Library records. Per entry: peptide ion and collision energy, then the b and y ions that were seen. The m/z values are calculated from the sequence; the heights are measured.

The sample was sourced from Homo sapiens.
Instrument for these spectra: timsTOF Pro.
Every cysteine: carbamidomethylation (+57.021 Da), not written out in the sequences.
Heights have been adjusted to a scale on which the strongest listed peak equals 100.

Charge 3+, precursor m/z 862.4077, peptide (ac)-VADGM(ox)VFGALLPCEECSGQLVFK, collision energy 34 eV
294.181	74	y2
328.150	67	b3
385.172	46	b4
393.250	48	y3
506.334	38	y4
532.207	80	b5
631.276	65	b6
634.392	34	y5
691.414	23	y6
727.326	100	y12++
778.344	75	b7
778.446	58	y7
783.868	31	y13++
835.365	45	b8
840.410	32	y14++
906.403	50	b9
938.476	8	y8
977.974	63	y17++
1019.487	66	b10
1067.519	52	y9
1129.536	75	y20++
1132.571	27	b11
1196.562	13	y10
1453.645	19	y12

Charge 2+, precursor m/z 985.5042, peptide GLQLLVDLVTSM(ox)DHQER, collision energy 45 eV
299.171	100	b3
304.162	26	y2
412.255	62	b4
432.220	81	y3
525.340	75	b5
569.279	55	y4
624.408	30	b6
684.306	79	y5
739.435	72	b7
852.519	89	b8
918.373	13	y7
951.587	44	b9
1019.421	57	y8
1052.635	29	b10
1118.490	25	y9
1231.574	74	y10
1346.600	62	y11
1401.729	11	b13
1558.753	24	y13

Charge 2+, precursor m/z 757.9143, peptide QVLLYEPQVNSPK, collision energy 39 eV
228.134	65	b2
244.166	52	y2
341.218	57	b3
445.241	43	y4
454.302	48	b4
544.309	60	y5
617.366	34	b5
672.367	32	y6
746.408	10	b6
769.420	94	y7
843.461	17	b7
898.463	90	y8
1061.526	100	y9
1174.610	9	y10
1287.694	63	y11
1386.763	12	y12

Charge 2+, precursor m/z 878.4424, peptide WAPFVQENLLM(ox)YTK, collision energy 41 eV
248.160	83	y2
258.124	82	b2
355.176	71	b3
411.224	78	y3
558.259	66	y4
601.313	80	b5
671.343	33	y5
729.372	74	b6
784.427	100	y6
858.414	28	b7
898.470	30	y7
972.457	62	b8
1027.513	64	y8
1085.542	38	b9
1155.571	59	y9
1254.640	58	y10
1498.761	37	y12

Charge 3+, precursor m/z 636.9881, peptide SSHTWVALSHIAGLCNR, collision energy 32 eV
312.130	37	b3
385.185	54	b7++
413.178	42	b4
441.727	23	b8++
470.743	29	y8++
553.773	38	b10++
562.277	34	y4
599.257	8	b5
606.319	33	y11++
610.315	24	b11++
619.298	12	y5
645.833	18	b12++
690.335	100	y6
698.326	22	b6
748.893	31	y13++
769.363	39	b7
799.417	64	y14++
803.419	33	y7
882.447	39	b8
911.462	13	y16++
940.478	16	y8
1140.594	24	y10
1211.631	32	y11